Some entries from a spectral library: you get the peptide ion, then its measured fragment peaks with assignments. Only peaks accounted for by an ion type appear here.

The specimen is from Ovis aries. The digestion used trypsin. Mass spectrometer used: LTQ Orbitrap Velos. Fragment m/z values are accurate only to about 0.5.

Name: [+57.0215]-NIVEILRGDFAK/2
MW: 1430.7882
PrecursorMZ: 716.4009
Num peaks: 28
218.1 72 y2
257.1 600 a2
285.1 408 b2
365.2 375 y3
384.2 93 b3
513.3 121 b4
537.3 188 y5
574.5 116 y10(2+)
631.3 57 y11(2+)
693.5 86 y6
806.5 260 y7
807.5 99 y7 M+1
895.7 130 b7
896.6 81 b7 M+1
902.6 86 y8-NH3
919.5 276 y8
920.7 154 y8 M+1
1030.8 82 y9-H2O
1048.7 557 y9
1067.7 471 b9
1068.7 271 b9 M+1
1129.8 87 y10-H2O
1147.7 999 y10
1148.7 392 y10 M+1
1214.7 117 b10
1215.8 64 b10 M+1
1285.9 235 b11
1286.8 112 b11 M+1
Probability correct: 90%